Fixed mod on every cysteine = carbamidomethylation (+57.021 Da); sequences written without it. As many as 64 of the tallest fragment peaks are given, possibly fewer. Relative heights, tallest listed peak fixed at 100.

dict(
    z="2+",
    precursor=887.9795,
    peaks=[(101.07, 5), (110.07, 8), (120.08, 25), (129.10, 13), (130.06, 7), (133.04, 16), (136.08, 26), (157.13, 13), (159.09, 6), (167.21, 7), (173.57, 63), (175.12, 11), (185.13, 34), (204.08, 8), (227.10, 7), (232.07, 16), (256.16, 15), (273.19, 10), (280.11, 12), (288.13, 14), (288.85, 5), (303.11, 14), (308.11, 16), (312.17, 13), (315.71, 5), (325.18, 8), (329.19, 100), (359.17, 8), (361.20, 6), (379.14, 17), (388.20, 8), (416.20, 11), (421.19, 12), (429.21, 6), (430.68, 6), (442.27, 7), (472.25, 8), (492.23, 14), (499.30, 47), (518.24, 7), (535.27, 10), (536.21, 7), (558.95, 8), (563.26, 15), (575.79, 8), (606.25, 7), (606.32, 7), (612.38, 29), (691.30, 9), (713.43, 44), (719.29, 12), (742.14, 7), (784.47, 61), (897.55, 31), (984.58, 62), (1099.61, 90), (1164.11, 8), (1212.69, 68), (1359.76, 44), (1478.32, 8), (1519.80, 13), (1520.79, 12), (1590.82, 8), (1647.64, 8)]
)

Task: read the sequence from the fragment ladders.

Precursor m/z 887.9795, charge 2+, neutral mass 1773.944 Da.

y ladder from the C-terminus, baseline water + proton = 19.018:
y1 175.12: +156.10 = R
y3 329.19: +154.07 = maybe G + P; order not shown
y4 442.27: +113.08 = L/I
y5 499.30: +57.03 = G
y6 612.38: +113.08 = L/I
y7 713.43: +101.05 = T
y8 784.47: +71.04 = A
y9 897.55: +113.08 = L/I
y10 984.58: +87.03 = S
y11 1099.61: +115.03 = D
y12 1212.69: +113.08 = L/I
y13 1359.76: +147.07 = F
y14 1519.80: +160.04 = C(+57.02)
y15 1590.82: +71.02 = A
Whole peptide (MH+) minus the last y ion: 184.13 = maybe A + L/I; order not shown

b series | from N-terminus | start H+ (1.007):
b2 185.13: +184.12 = maybe A + L/I; order not shown
b3 256.16: +71.03 = A
b4 416.20: +160.04 = C(+57.02)
b5 563.26: +147.06 = F

Combined: <184.12>ACFLDSLATLGL<154.07>R. These steps give only the mass of each gap. Any L could be I.

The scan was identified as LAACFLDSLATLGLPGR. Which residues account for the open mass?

The gap of 184.12 is LA, calculated 184.121.
The gap of 154.07 is PG, calculated 154.074.
Total: 1773.945 Da calculated, 1773.944 Da from the precursor.

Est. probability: 0.99
Fragment ions: 120.08 [imm F]; 133.04 [imm C(cam)]; 157.13 [a2+]; 175.12 [y1+]; 185.13 [b2+]; 204.08 [int(AC-CO)]; 232.07 [int(AC)]; 256.16 [b3+]; 280.11 [int(CF-CO)]; 303.11 [int(AAC)]; 308.11 [int(CF)]; 312.17 [y3-NH3+]; 325.18 [int(GLPG)]; 329.19 [y3+]; 379.14 [int(ACF)]; 388.20 [a4+]; 416.20 [b4+]; 421.19 [int(CFL)]; 442.27 [y4+]; 492.23 [int(ACFL)]; 499.30 [y5+]; 535.27 [a5+]; 536.21 [int(CFLD)]; 563.26 [b5+]; 612.38 [y6+]; 713.43 [y7+]; 784.47 [y8+]; 897.55 [y9+]; 984.58 [y10+]; 1099.61 [y11+]; 1212.69 [y12+]; 1359.76 [y13+]; 1519.80 [y14+]; 1520.79 [y14+ isotope]; 1590.82 [y15+]